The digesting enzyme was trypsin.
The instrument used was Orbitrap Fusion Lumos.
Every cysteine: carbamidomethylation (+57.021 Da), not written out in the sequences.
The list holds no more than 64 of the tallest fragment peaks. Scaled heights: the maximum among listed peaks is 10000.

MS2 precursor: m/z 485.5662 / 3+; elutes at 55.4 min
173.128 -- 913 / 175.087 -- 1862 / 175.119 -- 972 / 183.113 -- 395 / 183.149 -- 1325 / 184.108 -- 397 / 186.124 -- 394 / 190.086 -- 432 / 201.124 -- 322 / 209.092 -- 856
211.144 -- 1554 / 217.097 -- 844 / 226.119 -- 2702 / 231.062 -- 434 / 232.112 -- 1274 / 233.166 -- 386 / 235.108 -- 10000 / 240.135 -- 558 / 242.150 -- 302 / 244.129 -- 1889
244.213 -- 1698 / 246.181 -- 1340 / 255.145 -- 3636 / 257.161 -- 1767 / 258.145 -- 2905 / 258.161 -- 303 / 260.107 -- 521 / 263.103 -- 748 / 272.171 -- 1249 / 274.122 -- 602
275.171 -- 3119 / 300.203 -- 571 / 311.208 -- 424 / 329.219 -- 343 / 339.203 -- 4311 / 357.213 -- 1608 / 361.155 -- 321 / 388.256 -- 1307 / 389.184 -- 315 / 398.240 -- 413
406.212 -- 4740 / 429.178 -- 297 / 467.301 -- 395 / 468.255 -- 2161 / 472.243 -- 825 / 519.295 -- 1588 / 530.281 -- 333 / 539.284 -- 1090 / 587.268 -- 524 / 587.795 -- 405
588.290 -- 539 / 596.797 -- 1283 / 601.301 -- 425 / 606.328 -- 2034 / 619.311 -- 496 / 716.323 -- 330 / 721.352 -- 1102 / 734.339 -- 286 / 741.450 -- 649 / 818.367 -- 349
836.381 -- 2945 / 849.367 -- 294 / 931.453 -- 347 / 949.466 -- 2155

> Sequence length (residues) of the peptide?
12 residues long.

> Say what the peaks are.
246.18 [y2+ +VK] | 406.21 [y3+ +C] | 519.30 [y4+ +I] | 606.33 [y5+ +S] | 721.35 [y6+ +D] | 836.38 [y7+ +D] | 949.47 [y8+ +I] | 539.28 [y9++ +K] | 596.80 [y10++ +D] | 263.10 [b2+ +DF] | 619.31 [b5+ +DKI] | 734.34 [b6+ +D] | 849.37 [b7+ +D] | 389.18 [y3-NH3+] | 818.37 [y7-H2O+] | 931.45 [y8-H2O+] | 530.28 [y9-H2O++] | 587.80 [y10-H2O++] | 588.29 [y10-NH3++] | 601.30 [b5-H2O+] | 716.32 [b6-H2O+] | 235.11 [a2+] | 173.13 [internal SI-CO] | 183.11 [internal SI-H2O] | 201.12 [internal SI] | 231.06 [internal DD] | 232.11 [internal CV-CO] | 244.13 [internal DK] | 260.11 [internal CV] | 274.12 [internal IC] | 357.21 [internal DKI] | 361.16 [internal SIC] | 472.24 [internal DKID]

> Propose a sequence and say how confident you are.
DFDKIDDSICVK (firm)